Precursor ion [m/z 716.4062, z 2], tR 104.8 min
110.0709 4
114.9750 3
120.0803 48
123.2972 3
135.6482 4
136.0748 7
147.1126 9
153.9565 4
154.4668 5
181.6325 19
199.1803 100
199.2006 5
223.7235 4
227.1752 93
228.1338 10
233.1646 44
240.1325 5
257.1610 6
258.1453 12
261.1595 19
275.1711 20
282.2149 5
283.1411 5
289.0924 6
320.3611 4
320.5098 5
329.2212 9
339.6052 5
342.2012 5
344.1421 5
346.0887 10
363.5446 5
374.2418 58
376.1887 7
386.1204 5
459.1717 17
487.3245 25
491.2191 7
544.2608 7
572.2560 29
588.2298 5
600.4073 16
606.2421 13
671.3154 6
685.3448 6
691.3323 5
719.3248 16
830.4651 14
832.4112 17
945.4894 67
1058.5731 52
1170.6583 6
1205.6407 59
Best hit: ILFLDDDIIVQK [99%]
Molecular formula: C67H110N14O20; Theoretical neutral mass: 1430.8021 Da; Mass error: -3.0 ppm; Matched intensity: 77%; Bonds covered: 9 of 11; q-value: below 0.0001; Measured neutral mass: 1430.798 Da; Order not fixed by the main ion series: none
Fragment ions:
120.0803 → imm. F
147.1126 → y1
199.1803 → a2
227.1752 → b2
228.1338 → internal VQ
233.1646 → internal LF-CO
257.1610 → y2-H2O
258.1453 → y2-NH3
261.1595 → internal LF
275.1711 → y2
342.2012 → internal DII
344.1421 → internal LDD
346.0887 → internal DDD
374.2418 → b3
376.1887 → internal FLD
459.1717 → internal LDDD
487.3245 → b4
600.4073 → y5
830.4651 → y7
832.4112 → b7
945.4894 → b8
1058.5731 → b9
1205.6407 → y10

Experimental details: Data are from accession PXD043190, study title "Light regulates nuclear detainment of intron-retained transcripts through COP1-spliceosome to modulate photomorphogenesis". Species: Arabidopsis thaliana. Conditions of this sample: genotype: DCS2 overexpression (YFP tag); treatment: immunoprecipitation bait DCS2 (YFP tag). Proteolysis: trypsin. Acquisition: HCD on Orbitrap Fusion.